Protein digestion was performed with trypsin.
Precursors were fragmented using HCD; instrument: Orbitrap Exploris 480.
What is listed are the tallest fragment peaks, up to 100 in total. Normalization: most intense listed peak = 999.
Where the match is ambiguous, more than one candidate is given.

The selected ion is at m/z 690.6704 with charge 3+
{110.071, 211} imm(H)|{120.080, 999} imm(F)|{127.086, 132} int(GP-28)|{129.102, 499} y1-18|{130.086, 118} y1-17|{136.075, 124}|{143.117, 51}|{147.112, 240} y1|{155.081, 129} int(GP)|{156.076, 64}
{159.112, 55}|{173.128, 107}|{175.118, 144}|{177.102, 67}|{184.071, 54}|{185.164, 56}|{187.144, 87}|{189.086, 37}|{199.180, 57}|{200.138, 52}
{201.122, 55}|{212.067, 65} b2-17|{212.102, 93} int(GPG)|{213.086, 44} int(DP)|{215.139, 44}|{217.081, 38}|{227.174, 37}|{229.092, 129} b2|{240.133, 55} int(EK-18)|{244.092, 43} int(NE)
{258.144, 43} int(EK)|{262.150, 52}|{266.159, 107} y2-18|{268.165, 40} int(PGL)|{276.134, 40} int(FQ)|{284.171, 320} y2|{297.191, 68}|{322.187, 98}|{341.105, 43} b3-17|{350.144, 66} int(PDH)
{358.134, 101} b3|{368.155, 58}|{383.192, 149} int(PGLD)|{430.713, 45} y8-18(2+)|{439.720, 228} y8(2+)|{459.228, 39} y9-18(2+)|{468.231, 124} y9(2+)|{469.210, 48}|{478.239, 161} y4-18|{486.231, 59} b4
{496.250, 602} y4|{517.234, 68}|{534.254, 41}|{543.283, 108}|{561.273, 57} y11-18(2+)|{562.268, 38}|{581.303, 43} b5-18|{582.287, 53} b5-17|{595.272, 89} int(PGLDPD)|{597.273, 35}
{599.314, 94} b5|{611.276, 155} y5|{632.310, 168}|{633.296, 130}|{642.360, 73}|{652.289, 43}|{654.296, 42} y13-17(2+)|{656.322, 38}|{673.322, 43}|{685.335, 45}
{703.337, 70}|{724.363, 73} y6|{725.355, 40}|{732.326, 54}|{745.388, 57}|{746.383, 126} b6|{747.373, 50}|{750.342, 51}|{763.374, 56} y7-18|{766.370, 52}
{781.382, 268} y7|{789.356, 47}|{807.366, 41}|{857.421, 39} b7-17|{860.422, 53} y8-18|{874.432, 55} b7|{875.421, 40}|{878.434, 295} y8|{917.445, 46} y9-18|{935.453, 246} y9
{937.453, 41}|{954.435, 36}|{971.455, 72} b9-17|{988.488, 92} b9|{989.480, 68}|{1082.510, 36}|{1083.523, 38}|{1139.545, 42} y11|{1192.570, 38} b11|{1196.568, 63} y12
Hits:
#1 NNEKIFQGGFGPGLDPDHK, 0.99
Calculated mass: 2068.9967 Da
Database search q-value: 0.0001
Neutral mass: 2068.989 Da
Residues whose order the peaks leave open: P16-D17